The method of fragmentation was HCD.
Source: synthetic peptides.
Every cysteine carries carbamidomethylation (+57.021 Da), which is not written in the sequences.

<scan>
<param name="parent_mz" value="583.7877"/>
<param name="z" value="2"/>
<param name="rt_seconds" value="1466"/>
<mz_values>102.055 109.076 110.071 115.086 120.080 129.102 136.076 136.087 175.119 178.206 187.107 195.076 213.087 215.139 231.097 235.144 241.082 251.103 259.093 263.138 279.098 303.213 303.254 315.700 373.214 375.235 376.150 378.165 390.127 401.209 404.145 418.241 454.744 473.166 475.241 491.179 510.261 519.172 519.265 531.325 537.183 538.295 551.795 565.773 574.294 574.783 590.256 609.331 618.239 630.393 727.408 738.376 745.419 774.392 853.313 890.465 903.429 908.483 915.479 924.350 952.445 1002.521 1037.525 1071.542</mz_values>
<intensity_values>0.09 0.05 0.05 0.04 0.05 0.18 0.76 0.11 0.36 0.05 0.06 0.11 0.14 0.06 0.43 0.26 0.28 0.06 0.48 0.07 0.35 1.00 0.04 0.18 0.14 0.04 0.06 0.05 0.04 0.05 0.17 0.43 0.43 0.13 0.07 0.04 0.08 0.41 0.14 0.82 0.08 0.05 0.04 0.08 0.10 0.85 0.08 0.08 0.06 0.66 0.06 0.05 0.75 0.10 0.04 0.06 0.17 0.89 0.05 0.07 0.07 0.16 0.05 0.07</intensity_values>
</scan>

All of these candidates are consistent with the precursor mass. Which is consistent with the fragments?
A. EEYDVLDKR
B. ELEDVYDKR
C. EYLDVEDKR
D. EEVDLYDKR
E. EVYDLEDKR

Chosen: A (EEYDVLDKR).

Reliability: 99%
Identified fragments:
a1 102.055
imm. Y 136.076
y1 175.119
a2 231.097
b2-18 241.082
YD-28 internal 251.103
b2 259.093
YD internal 279.098
y2 303.213
y5(2+) 315.700
y6(2+) 373.214
YDV internal 378.165
b3-18 404.145
y3 418.241
y7(2+) 454.744
y8-18(2+) 510.261
b4-18 519.172
y8(2+) 519.265
y4 531.325
b4 537.183
precursor-18(2+) 574.783
b5-18 618.239
y5 630.393
y6-18 727.408
y6 745.419
y7-18 890.465
y7 908.483
y8 1037.525